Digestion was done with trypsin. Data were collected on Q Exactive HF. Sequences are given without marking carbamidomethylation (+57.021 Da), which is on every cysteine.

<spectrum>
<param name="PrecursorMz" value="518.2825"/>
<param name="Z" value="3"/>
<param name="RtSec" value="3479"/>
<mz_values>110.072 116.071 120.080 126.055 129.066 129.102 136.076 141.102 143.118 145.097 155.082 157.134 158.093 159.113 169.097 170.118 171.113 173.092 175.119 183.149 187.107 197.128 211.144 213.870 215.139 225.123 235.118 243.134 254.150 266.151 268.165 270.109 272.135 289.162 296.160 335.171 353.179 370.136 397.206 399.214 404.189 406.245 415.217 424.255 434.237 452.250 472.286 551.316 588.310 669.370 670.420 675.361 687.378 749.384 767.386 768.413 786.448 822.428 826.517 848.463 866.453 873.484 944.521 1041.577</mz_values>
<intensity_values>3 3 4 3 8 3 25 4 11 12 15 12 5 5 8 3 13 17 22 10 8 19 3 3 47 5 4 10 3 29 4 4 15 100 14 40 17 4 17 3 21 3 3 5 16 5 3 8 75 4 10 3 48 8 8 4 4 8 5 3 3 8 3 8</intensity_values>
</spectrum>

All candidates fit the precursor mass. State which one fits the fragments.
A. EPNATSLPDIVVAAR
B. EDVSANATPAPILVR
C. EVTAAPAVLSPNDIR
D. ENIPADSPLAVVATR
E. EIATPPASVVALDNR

EIATPPASVVALDNR (E).

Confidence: high, 99%
Assignments: 175.12 (y1), 289.16 (y2), 404.19 (y3), 588.31 (y5), 687.38 (y6), 786.45 (y7), 873.48 (y8), 944.52 (y9), 1041.58 (y10), 243.13 (b2), 415.22 (b4), 767.39 (b8), 866.45 (b9), 158.09 (y1-NH3), 272.14 (y2-NH3), 669.37 (y6-H2O), 225.12 (b2-H2O), 296.16 (b3-H2O), 397.21 (b4-H2O), 749.38 (b8-H2O), 215.14 (a2), 141.10 (internal PA-CO), 143.12 (internal VA-CO), 145.10 (internal AT-CO), 155.08 (internal AT-H2O), 159.11 (internal SV-CO), 169.10 (internal PA), 171.11 (internal VA), 173.09 (internal AT), 187.11 (internal SV), 266.15 (internal PPA), 353.18 (internal PPAS), 452.25 (internal PPASV), 551.32 (internal PPASVV)